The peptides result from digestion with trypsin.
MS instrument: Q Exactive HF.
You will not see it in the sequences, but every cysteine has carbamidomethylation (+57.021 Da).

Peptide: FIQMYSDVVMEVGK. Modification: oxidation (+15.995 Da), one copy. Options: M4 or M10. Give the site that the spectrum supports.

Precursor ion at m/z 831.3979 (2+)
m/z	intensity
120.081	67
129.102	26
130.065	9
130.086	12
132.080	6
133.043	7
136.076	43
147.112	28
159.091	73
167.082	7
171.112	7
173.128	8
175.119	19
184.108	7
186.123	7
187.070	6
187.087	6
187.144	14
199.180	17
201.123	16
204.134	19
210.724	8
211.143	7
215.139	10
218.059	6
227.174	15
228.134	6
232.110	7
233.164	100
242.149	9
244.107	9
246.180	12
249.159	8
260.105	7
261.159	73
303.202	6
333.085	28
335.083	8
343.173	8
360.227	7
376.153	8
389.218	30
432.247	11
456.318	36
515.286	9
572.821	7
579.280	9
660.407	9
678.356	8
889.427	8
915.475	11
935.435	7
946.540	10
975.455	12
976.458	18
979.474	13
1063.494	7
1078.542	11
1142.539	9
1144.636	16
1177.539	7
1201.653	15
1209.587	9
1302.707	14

Checked against y5 at 579.280, y9 at 979.474 and y10 at 1142.539: M10 fits, no fit for M4. The modification resides on M10; written in full, FIQMYSDVVM[Oxidation]EVGK.

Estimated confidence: 99%
Assigned peaks:
ion	m/z
F immonium	120.08
y1-H2O	129.10
y1-NH3	130.09
Y immonium	136.08
y1	147.11
y2-H2O	186.12
y2	204.13
int(QM-CO)	232.11
a2	233.16
int(IQ)	242.15
int(QM)	260.11
b2	261.16
y3	303.20
int(VM[Oxidation]E)	376.15
b3	389.22
y4	432.25
y5-CH4SO	515.29
y5	579.28
y9-CH4SO	915.48
y9	979.47
y10-CH4SO	1078.54
y10	1142.54
y11-CH4SO	1209.59